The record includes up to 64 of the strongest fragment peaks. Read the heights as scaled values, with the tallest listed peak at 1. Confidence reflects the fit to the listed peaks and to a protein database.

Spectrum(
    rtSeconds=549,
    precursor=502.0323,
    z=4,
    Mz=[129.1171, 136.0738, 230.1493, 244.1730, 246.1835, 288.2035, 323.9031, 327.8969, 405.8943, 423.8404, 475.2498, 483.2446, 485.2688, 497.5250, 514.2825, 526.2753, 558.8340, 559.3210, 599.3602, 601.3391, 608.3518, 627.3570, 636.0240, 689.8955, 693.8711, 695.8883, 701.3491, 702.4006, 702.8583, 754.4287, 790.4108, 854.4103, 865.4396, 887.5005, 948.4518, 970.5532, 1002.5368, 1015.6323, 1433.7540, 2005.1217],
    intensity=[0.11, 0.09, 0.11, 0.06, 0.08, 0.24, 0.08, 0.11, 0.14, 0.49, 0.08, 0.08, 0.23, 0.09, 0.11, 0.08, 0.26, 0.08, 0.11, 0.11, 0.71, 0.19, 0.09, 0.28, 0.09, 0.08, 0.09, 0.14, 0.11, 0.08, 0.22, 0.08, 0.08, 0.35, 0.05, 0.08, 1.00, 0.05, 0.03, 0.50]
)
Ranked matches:
  VKVGNEYVTKGQTVQQVK, probability 90%
Modified residues: none; Chemical formula: C88H149N25O28; Neutral mass: 2004.100 Da; Order taken from the database: K2-N5, T9-K10, G11-Q12, T13-Q16, V17-K18
Matched peaks: 246.1835 -> y(2) | 702.4006 -> y(6) | 887.5005 -> y(8) | 558.8340 -> y(10) 2+ | 608.3518 -> y(11) 2+ | 689.8955 -> y(12) 2+ | 754.4287 -> y(13) 2+ | 636.0240 -> y(17) 3+ | 627.3570 -> b(6) | 790.4108 -> b(7) | 485.2688 -> y(4)-NH3 | 599.3602 -> y(11)-H2O 2+ | 693.8711 -> b(13)-H2O 2+ | 497.5250 -> precursor-H2O 4+ | 2005.1217 -> precursor | 136.0738 -> imm. Y

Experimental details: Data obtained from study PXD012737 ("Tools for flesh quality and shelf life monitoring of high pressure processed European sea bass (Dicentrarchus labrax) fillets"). The sample material stems from Dicentrarchus labrax. Sample details: run type: pooled QC. Digestion: trypsin. Instrument of acquisition: TripleTOF 5600.